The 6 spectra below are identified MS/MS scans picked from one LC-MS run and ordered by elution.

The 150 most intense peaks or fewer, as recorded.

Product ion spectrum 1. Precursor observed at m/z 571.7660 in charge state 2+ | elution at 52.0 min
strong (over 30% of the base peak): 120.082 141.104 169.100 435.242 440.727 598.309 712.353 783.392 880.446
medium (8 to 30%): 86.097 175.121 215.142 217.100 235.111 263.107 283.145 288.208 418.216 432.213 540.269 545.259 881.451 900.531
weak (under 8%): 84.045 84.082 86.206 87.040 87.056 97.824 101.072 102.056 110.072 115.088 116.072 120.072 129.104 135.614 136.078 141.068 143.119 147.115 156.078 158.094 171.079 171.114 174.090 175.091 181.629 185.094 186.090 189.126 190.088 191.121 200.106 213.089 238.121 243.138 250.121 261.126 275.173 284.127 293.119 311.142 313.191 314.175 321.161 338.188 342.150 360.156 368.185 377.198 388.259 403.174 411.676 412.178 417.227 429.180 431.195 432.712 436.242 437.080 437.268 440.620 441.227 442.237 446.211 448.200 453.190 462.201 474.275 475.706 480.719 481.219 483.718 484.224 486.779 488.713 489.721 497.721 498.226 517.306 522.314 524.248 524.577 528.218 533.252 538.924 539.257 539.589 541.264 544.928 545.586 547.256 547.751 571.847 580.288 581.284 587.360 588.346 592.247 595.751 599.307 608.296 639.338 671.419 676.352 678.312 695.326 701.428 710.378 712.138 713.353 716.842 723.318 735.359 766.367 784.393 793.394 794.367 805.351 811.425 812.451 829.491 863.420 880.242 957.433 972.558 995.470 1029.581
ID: FDPANYPYR (confidence 99%)
Annotation: y7 = 880.446 | y7(2+) = 440.727 | y5 = 712.353 | y6 = 783.392 | imm F = 120.082 | y3 = 435.242 | int(PA-28) = 141.104 | y4 = 598.309 | int(PA) = 169.100 | a2 = 235.111 | y3-17 = 418.216 | int(PAN) = 283.145 | b2 = 263.107 | y1 = 175.121 | y7-17(2+) = 432.213 | y7+i = 881.451 | y5+i = 713.353 | imm Y = 136.078 | y7(2+)+i = 441.227 | y6-17 = 766.367 | int(PANY) = 446.211 | y5-17 = 695.326 | y6+i = 784.393 | y8 = 995.470 | y2 = 338.188 | b5-17 = 528.218 | y3+i = 436.242 | y7-17 = 863.420 | int(YP) = 261.126 | int(DPA) = 284.127 | int(DP-28) = 185.094 | y4-17 = 581.284 | y4+i = 599.307 | int(DP) = 213.089 | y2-17 = 321.161 | imm N = 87.056 | y1-17 = 158.094 | b4 = 431.195 | y7-17(2+)+i = 432.712 | b3-18 = 342.150 | int(AN) = 186.090

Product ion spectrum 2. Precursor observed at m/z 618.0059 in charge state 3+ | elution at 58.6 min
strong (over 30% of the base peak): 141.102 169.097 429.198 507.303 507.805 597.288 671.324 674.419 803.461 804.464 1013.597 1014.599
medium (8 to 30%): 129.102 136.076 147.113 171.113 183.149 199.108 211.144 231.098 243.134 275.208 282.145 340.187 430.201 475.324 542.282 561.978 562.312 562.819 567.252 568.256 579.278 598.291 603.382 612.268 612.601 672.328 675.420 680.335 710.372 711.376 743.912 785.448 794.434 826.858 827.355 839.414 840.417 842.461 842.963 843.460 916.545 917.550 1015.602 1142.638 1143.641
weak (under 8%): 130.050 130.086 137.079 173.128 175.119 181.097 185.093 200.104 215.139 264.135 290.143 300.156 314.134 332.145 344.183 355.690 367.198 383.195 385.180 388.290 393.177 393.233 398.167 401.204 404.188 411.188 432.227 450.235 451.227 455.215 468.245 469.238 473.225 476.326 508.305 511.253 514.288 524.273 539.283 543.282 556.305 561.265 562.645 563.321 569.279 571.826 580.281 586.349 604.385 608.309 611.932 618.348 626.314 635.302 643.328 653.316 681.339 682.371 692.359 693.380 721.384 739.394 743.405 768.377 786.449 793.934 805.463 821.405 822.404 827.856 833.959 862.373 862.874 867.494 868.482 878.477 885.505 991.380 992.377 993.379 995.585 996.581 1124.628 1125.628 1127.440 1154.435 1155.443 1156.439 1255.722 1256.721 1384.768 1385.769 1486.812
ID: PAPTTEIEPIEAQSLKK (confidence 99%)
Annotation: y9 = 1013.597 | y9+i = 1014.599 | y7 = 803.461 | b6 = 597.288 | y9(2+) = 507.303 | a2 = 141.102 | y9(2+)+i = 507.805 | int(PTTE) = 429.198 | y7+i = 804.464 | int(PTTEIE) = 671.324 | y6 = 674.419 | b2 = 169.097 | int(PI-28) = 183.149 | b8 = 839.414 | y15(3+)+i = 562.312 | b7 = 710.372 | y10 = 1142.638 | int(PTTEI) = 542.282 | b6+i = 598.291 | y8 = 916.545 | y10+i = 1143.641 | y1-18 = 129.102 | b6-18 = 579.278 | b8+i = 840.417 | y4 = 475.324 | y6+i = 675.420 | y15(3+) = 561.978 | y15(2+) = 842.461 | int(PTT-18) = 282.145 | y13(2+)+i = 743.912 | int(IEP) = 340.187 | int(PTTEIE)+i = 672.328 | int(PT) = 199.108 | y8+i = 917.550 | int(PI) = 211.144 | y9+2i = 1015.602 | y5 = 603.382 | y2 = 275.208 | int(EI) = 243.134 | y14(2+)+i = 794.434 | b7+i = 711.376 | int(TE) = 231.098 | int(PTTE)+i = 430.201 | y1 = 147.113 | y7-18 = 785.448 | int(PT-28) = 171.113 | y13(2+) = 743.405 | int(PTTEI)+i = 543.282 | b5-18 = 450.235 | y11 = 1255.722 | y11+i = 1256.721 | y9(2+)+2i = 508.305 | y15(3+)+2i = 562.645 | int(TEI) = 344.183 | y14(2+) = 793.934 | b4 = 367.198 | int(EI-28) = 215.139 | b8-18 = 821.405 | int(PT-18) = 181.097 | b6-18+i = 580.281 | b5 = 468.245 | int(PTT) = 300.156 | int(TEIE) = 473.225 | y1-17 = 130.086 | y10-18 = 1124.628 | y10-18+i = 1125.628 | int(PIEAQ) = 539.283 | y7-18+i = 786.449 | int(TTE) = 332.145 | int(TTE-18) = 314.134 | y12+i = 1385.769 | int(PIEAQS) = 626.314 | y5+i = 604.385 | y9-18 = 995.585 | y12 = 1384.768 | y7+2i = 805.463 | y7-18(2+) = 393.233 | y9-18+i = 996.581 | b7-18 = 692.359 | y5-17 = 586.349 | y4+i = 476.326 | y3 = 388.290 | y10(2+) = 571.826 | b8-18+i = 822.404 | int(AQ) = 200.104

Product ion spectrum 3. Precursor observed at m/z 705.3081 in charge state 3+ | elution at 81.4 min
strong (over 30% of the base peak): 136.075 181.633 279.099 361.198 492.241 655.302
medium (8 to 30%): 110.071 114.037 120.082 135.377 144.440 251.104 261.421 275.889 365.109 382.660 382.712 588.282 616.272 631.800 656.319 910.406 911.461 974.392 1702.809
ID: YDISHPVVNDGDM(+15.99)YMWR (confidence 90%)
Annotation: imm Y = 136.075 | y4 = 655.302 | y2 = 361.198 | y3 = 492.241 | b2 = 279.099 | b8 = 911.461 | a5 = 588.282 | b5 = 616.272 | y7 = 974.392 | a2 = 251.104 | imm H = 110.071

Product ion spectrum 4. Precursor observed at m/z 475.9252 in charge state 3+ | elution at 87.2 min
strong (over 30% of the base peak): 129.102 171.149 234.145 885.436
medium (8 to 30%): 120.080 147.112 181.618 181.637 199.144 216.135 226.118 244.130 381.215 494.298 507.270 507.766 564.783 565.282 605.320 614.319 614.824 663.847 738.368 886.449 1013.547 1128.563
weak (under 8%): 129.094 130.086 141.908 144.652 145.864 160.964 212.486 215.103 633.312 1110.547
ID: VVVDKFEDLFSK (confidence 99%)
Annotation: a2 = 171.149 | y7 = 885.436 | y1-18 = 129.102 | y2 = 234.145 | y9(2+) = 564.783 | b2 = 199.144 | y6 = 738.368 | y8(2+) = 507.270 | y10(2+) = 614.319 | int(DK) = 244.130 | y9 = 1128.563 | imm F = 120.080 | y3 = 381.215 | y4 = 494.298 | y9(2+)+i = 565.282 | y1 = 147.112 | y11(2+) = 663.847 | y10(2+)+i = 614.824 | y2-18 = 216.135 | y10-18(2+) = 605.320 | int(VD) = 215.103 | y9-18 = 1110.547 | y1-17 = 130.086

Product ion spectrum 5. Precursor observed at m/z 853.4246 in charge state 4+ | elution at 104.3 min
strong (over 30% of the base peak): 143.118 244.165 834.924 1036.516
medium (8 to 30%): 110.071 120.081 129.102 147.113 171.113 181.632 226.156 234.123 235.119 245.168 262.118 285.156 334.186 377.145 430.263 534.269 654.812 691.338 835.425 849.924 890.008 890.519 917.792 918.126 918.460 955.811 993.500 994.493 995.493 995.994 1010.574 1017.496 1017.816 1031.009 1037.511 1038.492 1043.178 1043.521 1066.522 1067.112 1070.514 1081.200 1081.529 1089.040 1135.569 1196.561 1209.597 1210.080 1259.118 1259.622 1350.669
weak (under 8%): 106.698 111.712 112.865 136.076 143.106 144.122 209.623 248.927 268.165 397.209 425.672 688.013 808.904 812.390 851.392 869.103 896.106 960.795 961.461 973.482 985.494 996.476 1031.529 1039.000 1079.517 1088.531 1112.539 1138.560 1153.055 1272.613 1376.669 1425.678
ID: GINFDLPHVIEDAPSHPGIEHVGGDMFVSVPK (confidence 99%)
Annotation: y2 = 244.165 | a2 = 143.118 | y16(2+) = 834.924 | y10 = 1036.516 | int(PH) = 235.119 | y16(2+)+i = 835.425 | b2 = 171.113 | imm H = 110.071 | y26(3+)+i = 918.126 | y26(3+)+2i = 918.460 | y26(3+) = 917.792 | b3 = 285.156 | y19(2+) = 995.493 | y10+i = 1037.511 | int(NFD) = 377.145 | y23(2+) = 1209.597 | int(PHV) = 334.186 | y2-18 = 226.156 | int(NF-28) = 234.123 | b12 = 1350.669 | y20(2+) = 1031.009 | y1-18 = 129.102 | y24(2+)+i = 1259.622 | int(PHVIED) = 691.338 | y19(2+)+i = 995.994 | y4 = 430.263 | b28(3+) = 994.493 | y1 = 147.113 | int(NF) = 262.118 | b9 = 993.500 | imm F = 120.081 | y2+i = 245.168 | y21(2+)+i = 1089.040 | int(PGIEH) = 534.269 | y24(2+) = 1259.118 | y11 = 1135.569 | int(PGI) = 268.165 | b27(3+) = 961.461 | y21(2+) = 1088.531 | y21-18(2+) = 1079.517 | y22(2+) = 1153.055 | a2+i = 144.122 | int(PGIE) = 397.209 | b21(2+) = 1138.560

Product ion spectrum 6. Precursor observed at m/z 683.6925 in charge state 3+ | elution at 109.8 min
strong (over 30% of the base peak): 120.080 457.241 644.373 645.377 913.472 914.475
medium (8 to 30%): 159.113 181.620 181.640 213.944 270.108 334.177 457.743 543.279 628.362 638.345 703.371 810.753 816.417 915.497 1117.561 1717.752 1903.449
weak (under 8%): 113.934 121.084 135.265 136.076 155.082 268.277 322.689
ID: SVENLIYIGFPGDPSTAIR (confidence 90%)
Annotation: y6 = 644.373 | y9(2+) = 457.241 | y9 = 913.472 | y6+i = 645.377 | imm F = 120.080 | y9+i = 914.475 | int(PGD) = 270.108 | y9(2+)+i = 457.743 | y11 = 1117.561 | a2 = 159.113 | y8 = 816.417 | b5 = 543.279 | int(YIG) = 334.177 | b6-18 = 638.345 | int(PG) = 155.082 | y6(2+) = 322.689 | imm Y = 136.076 | imm F+i = 121.084

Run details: Sample species: Arabidopsis thaliana. Recorded for this sample: genotype: DCS3 overexpression (HA tag); treatment: immunoprecipitation bait DCS3 (HA tag). The proteins had been digested by trypsin. Note that the data were acquired on Orbitrap Fusion with HCD fragmentation.